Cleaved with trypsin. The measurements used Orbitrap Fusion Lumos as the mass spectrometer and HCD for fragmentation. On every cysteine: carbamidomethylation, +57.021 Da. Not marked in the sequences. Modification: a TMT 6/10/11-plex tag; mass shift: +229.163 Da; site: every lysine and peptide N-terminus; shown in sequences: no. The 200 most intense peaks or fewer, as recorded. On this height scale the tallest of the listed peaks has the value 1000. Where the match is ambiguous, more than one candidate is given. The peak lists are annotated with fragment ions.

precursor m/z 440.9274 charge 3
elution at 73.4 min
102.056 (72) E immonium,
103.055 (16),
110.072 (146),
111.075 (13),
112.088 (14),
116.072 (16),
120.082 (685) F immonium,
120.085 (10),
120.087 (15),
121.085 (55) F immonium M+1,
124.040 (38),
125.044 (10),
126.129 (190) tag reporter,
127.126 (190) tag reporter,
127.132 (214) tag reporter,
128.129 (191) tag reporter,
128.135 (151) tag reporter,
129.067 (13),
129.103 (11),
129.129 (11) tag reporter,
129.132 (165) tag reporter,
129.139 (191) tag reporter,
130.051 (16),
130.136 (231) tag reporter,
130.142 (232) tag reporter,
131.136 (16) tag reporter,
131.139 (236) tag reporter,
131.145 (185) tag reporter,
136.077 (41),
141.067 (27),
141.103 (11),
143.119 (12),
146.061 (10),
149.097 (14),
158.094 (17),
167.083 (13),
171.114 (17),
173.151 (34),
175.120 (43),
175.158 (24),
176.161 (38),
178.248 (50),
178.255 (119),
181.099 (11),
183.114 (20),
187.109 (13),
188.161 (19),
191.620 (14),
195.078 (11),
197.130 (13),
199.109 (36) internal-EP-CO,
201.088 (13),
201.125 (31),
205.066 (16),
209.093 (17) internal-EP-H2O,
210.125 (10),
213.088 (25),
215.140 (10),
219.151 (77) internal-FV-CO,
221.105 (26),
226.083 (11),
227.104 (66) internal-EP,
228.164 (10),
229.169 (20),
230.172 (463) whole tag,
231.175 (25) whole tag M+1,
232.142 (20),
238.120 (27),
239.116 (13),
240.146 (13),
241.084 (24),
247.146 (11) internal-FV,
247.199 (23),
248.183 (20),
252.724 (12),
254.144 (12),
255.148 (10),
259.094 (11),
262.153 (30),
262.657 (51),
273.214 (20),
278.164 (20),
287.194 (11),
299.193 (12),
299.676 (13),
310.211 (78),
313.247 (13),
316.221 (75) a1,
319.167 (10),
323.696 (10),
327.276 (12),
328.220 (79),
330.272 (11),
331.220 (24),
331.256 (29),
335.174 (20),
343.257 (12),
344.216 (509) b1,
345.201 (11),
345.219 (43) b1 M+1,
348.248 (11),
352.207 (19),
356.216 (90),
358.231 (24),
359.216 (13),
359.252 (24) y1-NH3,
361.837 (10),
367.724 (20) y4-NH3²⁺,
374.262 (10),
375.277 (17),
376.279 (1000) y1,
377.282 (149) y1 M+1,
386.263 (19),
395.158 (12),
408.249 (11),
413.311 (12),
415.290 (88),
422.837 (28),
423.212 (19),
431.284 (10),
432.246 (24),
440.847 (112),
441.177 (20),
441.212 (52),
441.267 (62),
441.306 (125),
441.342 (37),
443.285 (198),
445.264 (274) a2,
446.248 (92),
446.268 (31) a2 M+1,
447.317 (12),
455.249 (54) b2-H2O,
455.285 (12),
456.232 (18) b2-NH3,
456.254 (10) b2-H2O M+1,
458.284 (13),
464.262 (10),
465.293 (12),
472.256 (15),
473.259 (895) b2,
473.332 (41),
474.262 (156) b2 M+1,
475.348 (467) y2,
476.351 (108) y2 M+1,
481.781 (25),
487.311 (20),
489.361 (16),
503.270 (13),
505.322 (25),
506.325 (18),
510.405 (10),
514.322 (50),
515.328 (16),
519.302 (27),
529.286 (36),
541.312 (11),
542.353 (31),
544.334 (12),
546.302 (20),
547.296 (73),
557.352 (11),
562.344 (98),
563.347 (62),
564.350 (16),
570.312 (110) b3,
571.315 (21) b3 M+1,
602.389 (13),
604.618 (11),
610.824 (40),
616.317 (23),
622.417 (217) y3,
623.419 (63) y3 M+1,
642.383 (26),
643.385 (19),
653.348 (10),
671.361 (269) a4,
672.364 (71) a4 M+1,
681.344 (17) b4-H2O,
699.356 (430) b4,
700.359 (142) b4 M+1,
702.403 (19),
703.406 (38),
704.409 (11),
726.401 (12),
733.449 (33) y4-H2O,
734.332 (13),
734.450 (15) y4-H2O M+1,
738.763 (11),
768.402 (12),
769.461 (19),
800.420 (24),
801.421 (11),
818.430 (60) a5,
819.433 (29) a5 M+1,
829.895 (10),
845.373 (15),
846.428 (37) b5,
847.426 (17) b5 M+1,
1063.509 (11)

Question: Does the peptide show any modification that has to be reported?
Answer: No.

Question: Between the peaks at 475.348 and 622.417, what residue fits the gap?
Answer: Observed 147.069, residue mass 147.068, matched to phenylalanine (F).

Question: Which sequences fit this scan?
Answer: NEPEFVK
Conf.: high, 95%